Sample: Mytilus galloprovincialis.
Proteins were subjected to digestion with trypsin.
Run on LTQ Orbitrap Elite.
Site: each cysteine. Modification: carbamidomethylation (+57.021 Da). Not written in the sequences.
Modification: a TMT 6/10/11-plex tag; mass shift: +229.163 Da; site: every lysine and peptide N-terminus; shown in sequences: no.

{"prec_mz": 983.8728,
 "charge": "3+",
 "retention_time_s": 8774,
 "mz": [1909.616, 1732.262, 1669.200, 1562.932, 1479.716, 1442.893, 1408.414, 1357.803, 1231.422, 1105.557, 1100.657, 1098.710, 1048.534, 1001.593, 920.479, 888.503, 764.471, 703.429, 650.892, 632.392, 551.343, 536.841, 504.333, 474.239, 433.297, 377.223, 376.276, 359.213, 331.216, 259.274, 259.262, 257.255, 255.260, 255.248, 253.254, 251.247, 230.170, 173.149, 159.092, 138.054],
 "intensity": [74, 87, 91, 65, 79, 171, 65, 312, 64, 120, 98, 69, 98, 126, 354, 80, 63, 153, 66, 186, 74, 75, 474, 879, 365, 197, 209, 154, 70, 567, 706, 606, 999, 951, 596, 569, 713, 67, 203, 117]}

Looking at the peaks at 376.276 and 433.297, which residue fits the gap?
A residue mass of 57.021, that of glycine (G), matches the observed gap of 57.021.

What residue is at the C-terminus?
Lysine, symbol K.

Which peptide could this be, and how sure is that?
{"EN[Deamidated]GKLVLSGITSWGQGCAQAGK": "99%"}

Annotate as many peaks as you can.
* 376.28 = y1
* 433.30 = y2
* 504.33 = y3
* 632.39 = y4
* 703.43 = y5
* 920.48 = y7
* 1048.53 = y8
* 1105.56 = y9
* 1479.72 = y12
* 359.21 = b1
* 474.24 = b2
* 1001.59 = b5
* 1100.66 = b6
* 650.89 = b8^2+
* 1357.80 = b9
* 331.22 = a1
* 159.09 = immonium W
* 230.17 = whole tag

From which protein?
Trypsin (MGAL_10B010590, A0A8B6E662), residues 235 to 256.